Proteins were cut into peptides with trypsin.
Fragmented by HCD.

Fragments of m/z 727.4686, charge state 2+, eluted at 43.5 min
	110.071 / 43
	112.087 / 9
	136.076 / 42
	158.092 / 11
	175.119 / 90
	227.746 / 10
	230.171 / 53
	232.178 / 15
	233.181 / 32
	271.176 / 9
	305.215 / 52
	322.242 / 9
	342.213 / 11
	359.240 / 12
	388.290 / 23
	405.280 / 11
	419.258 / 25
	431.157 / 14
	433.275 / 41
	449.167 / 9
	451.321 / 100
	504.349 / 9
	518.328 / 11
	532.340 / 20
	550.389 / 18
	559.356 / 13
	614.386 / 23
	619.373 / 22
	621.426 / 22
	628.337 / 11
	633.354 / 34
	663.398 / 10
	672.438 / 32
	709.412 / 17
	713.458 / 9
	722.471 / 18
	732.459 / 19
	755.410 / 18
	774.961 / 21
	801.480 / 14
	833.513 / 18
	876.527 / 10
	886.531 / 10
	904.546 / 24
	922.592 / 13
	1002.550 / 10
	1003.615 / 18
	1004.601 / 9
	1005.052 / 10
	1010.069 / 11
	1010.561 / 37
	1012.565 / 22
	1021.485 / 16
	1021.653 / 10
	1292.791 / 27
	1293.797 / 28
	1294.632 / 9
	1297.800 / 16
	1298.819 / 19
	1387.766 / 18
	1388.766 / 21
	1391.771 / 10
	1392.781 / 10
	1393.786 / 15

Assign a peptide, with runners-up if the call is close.
(tmtpro)-QVSLTAVK(tmtpro)
Estimated confidence: almost certain

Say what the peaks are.
ion	m/z
y1	451.321
y2	550.389
y3	621.426
y4	722.471
y6	922.592
y7	1021.653
b1	433.275
b2	532.340
b3	619.373
b4	732.459
b5	833.513
b6	904.546
b7	1003.615
b6-H2O	886.531
a1	405.280
a2	504.349
cleaved tag	305.215

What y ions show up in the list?
y1, y2, y3, y4, y6 and y7.

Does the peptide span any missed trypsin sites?
No.

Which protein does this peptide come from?
Cyclin-F (CCNF, P41002), residues 507 to 514.